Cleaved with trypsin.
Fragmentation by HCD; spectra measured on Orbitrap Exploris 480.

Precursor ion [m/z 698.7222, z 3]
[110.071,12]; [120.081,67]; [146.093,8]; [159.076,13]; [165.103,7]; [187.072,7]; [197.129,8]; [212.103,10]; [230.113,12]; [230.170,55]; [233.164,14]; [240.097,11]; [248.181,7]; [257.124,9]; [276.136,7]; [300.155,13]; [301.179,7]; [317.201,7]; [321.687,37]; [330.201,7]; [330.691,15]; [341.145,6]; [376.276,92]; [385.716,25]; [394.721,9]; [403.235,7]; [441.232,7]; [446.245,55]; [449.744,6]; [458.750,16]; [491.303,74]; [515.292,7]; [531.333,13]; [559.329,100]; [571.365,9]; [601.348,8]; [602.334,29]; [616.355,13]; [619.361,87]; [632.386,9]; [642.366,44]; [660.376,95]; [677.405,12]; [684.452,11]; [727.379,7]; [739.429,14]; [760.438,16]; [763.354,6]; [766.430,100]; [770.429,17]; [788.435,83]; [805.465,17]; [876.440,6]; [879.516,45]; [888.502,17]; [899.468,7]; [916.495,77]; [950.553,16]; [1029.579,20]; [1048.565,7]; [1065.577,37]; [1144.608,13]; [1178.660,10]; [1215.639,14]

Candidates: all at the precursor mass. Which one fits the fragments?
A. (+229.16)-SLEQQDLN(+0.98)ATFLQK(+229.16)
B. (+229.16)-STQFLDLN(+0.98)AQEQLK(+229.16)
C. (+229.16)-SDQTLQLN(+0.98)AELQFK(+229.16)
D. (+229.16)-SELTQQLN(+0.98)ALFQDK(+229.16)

(+229.16)-SELTQQLN(+0.98)ALFQDK(+229.16), labeled D. The b and y ion matches total 3 for A, 2 for B, 2 for C and 17 for D.

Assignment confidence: confident
Labelled peaks: y4 (766.430); b3 (559.329); b4 (660.376); y1 (376.276); y3 (619.361); b5 (788.435); b6 (916.495); y2 (491.303); imm(F) (120.081); whole tag (230.170); b2 (446.245); y5 (879.516); b4-H2O (642.366); y7 (1065.577); y3-NH3 (602.334); b7 (1029.579); a6 (888.502); b5-H2O (770.429); y6 (950.553); a5 (760.438); b9 (1215.639); b8 (1144.608); a3 (531.333); int(N(+0.98)A-CO) (159.076); int(LN(+0.98)A) (300.155); int(TQ) (230.113); y8 (1178.660); int(TQ-H2O) (212.103); a4 (632.386); int(QQ) (257.124); y3-H2O (601.348); int(FQ) (276.136); b1 (317.201); b6-NH3 (899.468); int(N(+0.98)A) (187.072); y3-H2O++ (301.179)